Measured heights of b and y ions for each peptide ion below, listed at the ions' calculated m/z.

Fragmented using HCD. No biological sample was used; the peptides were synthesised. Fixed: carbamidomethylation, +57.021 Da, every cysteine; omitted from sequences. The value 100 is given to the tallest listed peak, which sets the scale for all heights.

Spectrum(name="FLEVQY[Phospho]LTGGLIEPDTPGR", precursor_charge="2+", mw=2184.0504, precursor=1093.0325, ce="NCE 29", peakList=[(175.119, 2, "y1"), (261.160, 15, "b2"), (329.193, 30, "y3"), (390.202, 22, "b3"), (430.241, 30, "y4"), (489.271, 8, "b4"), (617.329, 2, "b5"), (642.321, 100, "y6"), (771.363, 45, "y7"), (860.359, 16, "b6"), (884.447, 27, "y8"), (973.443, 11, "b7"), (997.531, 9, "y9"), (1054.553, 17, "y10"), (1074.491, 6, "b8"), (1111.574, 43, "y11"), (1188.534, 6, "b10"), (1212.622, 42, "y12"), (1301.618, 8, "b11"), (1325.706, 20, "y13"), (1414.702, 2, "b12"), (1543.744, 2, "b13"), (1568.736, 12, "y14")])

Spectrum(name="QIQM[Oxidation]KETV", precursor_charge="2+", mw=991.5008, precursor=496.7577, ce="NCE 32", peakList=[(118.086, 59, "y1"), (219.134, 100, "y2"), (242.150, 32, "b2"), (312.157, 5, "y5 2+"), (323.173, 11, "b5 2+"), (348.177, 5, "y3"), (376.186, 12, "y6 2+"), (438.218, 25, "b7 2+"), (476.271, 41, "y4"), (517.244, 9, "b4"), (623.307, 34, "y5"), (645.339, 4, "b5"), (751.365, 29, "y6"), (774.381, 9, "b6"), (864.450, 5, "y7"), (875.429, 9, "b7")])

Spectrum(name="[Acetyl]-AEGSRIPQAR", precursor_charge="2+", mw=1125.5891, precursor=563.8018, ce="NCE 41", peakList=[(175.119, 70, "y1"), (243.098, 17, "b2"), (246.156, 8, "y2"), (272.130, 3, "b5 2+"), (300.119, 15, "b3"), (370.730, 3, "y6 2+"), (374.215, 5, "y3"), (387.151, 6, "b4"), (414.246, 4, "y7 2+"), (442.757, 44, "y8 2+"), (471.267, 100, "y4"), (507.278, 3, "y9 2+"), (543.252, 40, "b5"), (584.352, 29, "y5"), (656.336, 20, "b6"), (881.448, 13, "b8"), (952.485, 6, "b9")])

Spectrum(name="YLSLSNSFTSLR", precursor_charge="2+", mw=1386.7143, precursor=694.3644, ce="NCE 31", peakList=[(175.119, 7, "y1"), (277.155, 36, "b2"), (288.203, 2, "y2"), (364.187, 19, "b3"), (375.235, 5, "y3"), (476.283, 9, "y4"), (623.351, 12, "y5"), (710.383, 16, "y6"), (824.426, 24, "y7"), (911.458, 68, "y8"), (912.446, 14, "b8"), (1024.542, 23, "y9"), (1111.574, 100, "y10"), (1224.658, 5, "y11")])

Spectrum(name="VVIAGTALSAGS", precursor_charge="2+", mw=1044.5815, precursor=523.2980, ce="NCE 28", peakList=[(106.050, 57, "y1"), (163.071, 60, "y2"), (199.144, 100, "b2"), (234.108, 11, "y3"), (312.228, 31, "b3"), (321.140, 20, "y4"), (383.265, 15, "b4"), (434.225, 7, "y5"), (505.262, 13, "y6"), (541.334, 7, "b6"), (612.372, 27, "b7"), (725.456, 12, "b8"), (734.368, 12, "y9"), (812.488, 9, "b9"), (847.452, 12, "y10"), (883.525, 4, "b10")])

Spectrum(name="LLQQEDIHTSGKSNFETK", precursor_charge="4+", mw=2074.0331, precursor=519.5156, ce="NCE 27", peakList=[(147.113, 19, "y1"), (227.175, 100, "b2"), (248.160, 56, "y2"), (355.234, 19, "b3"), (412.539, 19, "y11 3+"), (450.233, 56, "y12 3+"), (450.905, 12, "b12 3+"), (488.576, 19, "y13 3+"), (489.256, 6, "b8 2+"), (499.251, 12, "y9 2+"), (531.590, 19, "y14 3+"), (549.775, 56, "y10 2+"), (574.276, 44, "y15 3+"), (616.962, 100, "y16 3+"), (618.304, 50, "y11 2+"), (638.314, 12, "y5"), (643.650, 12, "b17 3+"), (654.657, 56, "y17 3+"), (674.846, 31, "y12 2+"), (725.346, 12, "y6"), (727.362, 12, "b6"), (732.360, 25, "y13 2+"), (796.881, 50, "y14 2+"), (860.910, 44, "y15 2+"), (997.495, 6, "y9")])

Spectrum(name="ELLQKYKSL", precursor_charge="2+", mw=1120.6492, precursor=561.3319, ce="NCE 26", peakList=[(132.102, 14, "y1"), (219.134, 100, "y2"), (243.134, 98, "b2"), (347.229, 26, "y3"), (356.218, 19, "b3"), (383.727, 9, "y6 2+"), (440.269, 93, "y7 2+"), (452.269, 11, "b7 2+"), (484.277, 13, "b4"), (495.785, 73, "b8 2+"), (496.811, 46, "y8 2+"), (510.292, 33, "y4"), (612.372, 9, "b5"), (638.387, 63, "y5"), (766.446, 60, "y6"), (775.435, 23, "b6"), (879.530, 67, "y7"), (903.530, 30, "b7"), (990.562, 5, "b8"), (992.614, 1, "y8")])

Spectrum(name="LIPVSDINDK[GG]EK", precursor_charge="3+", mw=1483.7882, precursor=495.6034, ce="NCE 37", peakList=[(147.113, 12, "y1"), (227.175, 29, "b2"), (276.155, 14, "y2"), (518.293, 36, "y3"), (629.817, 7, "y10 2+"), (633.320, 40, "y4"), (747.363, 45, "y5"), (860.447, 26, "y6"), (975.474, 14, "y7"), (1062.506, 100, "y8"), (1161.575, 23, "y9")])

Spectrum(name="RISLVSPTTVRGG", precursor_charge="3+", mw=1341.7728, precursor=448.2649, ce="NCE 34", peakList=[(270.192, 2, "b2"), (289.162, 5, "y3"), (328.708, 7, "b6 2+"), (344.193, 29, "y7 2+"), (357.224, 15, "b3"), (387.709, 2, "y8 2+"), (388.230, 16, "y4"), (470.309, 100, "b4"), (489.278, 48, "y5"), (569.377, 63, "b5"), (590.326, 60, "y6"), (656.409, 36, "b6"), (687.378, 51, "y7"), (774.410, 17, "y8")])

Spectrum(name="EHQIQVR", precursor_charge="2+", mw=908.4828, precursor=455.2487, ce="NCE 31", peakList=[(175.119, 15, "y1"), (267.109, 36, "b2"), (274.187, 5, "y2"), (390.727, 27, "y6 2+"), (395.167, 12, "b3"), (402.246, 21, "y3"), (515.330, 38, "y4"), (643.389, 100, "y5")])

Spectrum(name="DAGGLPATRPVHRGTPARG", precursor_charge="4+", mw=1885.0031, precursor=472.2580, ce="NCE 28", peakList=[(187.071, 7, "b2"), (301.114, 2, "b4"), (491.611, 25, "y14 3+"), (529.306, 3, "y15 3+"), (548.313, 11, "y16 3+"), (567.320, 100, "y17 3+"), (590.999, 2, "y18 3+")])

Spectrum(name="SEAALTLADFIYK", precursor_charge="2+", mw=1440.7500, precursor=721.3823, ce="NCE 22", peakList=[(147.113, 9, "y1"), (217.082, 43, "b2"), (288.119, 60, "b3"), (310.176, 21, "y2"), (359.156, 70, "b4"), (423.260, 6, "y3"), (472.240, 45, "b5"), (542.308, 3, "y9 2+"), (570.329, 10, "y4"), (573.288, 23, "b6"), (613.345, 7, "y11 2+"), (685.356, 25, "y5"), (686.372, 16, "b7"), (756.393, 62, "y6"), (757.409, 26, "b8"), (869.477, 47, "y7"), (872.436, 2, "b9"), (970.524, 100, "y8"), (1019.504, 2, "b10"), (1083.609, 42, "y9"), (1132.589, 3, "b11"), (1154.646, 18, "y10"), (1225.683, 18, "y11"), (1295.652, 2, "b12")])